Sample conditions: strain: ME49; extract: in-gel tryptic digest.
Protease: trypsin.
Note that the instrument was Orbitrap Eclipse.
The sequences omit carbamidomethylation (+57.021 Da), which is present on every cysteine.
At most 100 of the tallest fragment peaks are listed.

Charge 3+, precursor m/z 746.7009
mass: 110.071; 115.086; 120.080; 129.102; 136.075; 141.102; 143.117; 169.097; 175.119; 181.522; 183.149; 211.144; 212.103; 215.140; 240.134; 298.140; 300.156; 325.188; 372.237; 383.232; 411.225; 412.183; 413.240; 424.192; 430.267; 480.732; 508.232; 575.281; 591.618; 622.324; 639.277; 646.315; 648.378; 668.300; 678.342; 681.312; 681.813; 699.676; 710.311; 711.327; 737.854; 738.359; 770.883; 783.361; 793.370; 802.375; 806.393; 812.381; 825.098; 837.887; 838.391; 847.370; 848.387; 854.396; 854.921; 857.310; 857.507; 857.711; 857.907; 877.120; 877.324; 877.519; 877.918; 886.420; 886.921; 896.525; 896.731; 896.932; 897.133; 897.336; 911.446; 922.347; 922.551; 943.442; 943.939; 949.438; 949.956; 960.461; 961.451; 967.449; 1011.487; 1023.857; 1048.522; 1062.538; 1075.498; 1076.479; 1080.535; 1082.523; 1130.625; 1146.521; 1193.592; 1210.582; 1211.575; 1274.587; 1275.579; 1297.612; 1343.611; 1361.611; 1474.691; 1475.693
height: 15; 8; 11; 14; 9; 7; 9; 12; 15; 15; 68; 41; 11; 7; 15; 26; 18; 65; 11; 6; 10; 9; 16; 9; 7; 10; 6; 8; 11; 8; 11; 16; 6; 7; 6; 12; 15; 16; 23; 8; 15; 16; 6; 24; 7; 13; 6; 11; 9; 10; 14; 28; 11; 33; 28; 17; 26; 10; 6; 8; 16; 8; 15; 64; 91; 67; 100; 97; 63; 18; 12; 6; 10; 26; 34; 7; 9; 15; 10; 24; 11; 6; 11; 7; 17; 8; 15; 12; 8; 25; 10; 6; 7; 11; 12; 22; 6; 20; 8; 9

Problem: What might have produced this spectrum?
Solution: AAPINPAELSQADIHAMWM(+15.99)R (high, 90%); else AAPINPAELSQADIHAM(+15.99)WMR (very low, 10%)
Localization is not certain.

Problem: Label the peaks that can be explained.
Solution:
y15++ 13C: 886.921
internal-PIN: 325.188
y15++: 886.420
y16++ 13C: 943.939
y6+: 847.370
internal-PAE: 298.140
y16++: 943.442
y9+: 1146.521
y5+: 710.311
y11-CH4SO+: 1297.612
y11+: 1361.611
internal-ADI: 300.156
y8+: 1075.498
y12++ 13C: 738.359
y5-CH4SO+: 646.315
y15-NH3++: 877.918
b3+: 240.134
immonium H: 110.071
y7+: 960.461
y12++: 737.854
y11++ 13C: 681.813
y1+: 175.119
y14++ 13C: 838.391
y13++: 802.375
y9-CH4SO+: 1082.523
y11++: 681.312
y16-CH4SO++: 911.446
y10+: 1274.587
y4+: 639.277
y8-CH4SO+: 1011.487
y18++: 1048.522
y14++: 837.887
internal-PAEL: 411.225
y7++: 480.732
y12+ 13C: 1475.693
b18-H2O++: 949.956
internal-NPAE: 412.183
y6++: 424.192
internal-PINPAE: 622.324
y12+: 1474.691
a2+: 115.086
y4-CH4SO+: 575.281
y10-CH4SO+ 13C: 1211.575
y13-H2O++: 793.370
y11-H2O+: 1343.611
y10-CH4SO+: 1210.582
y3+: 508.232

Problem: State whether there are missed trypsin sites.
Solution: No site was missed.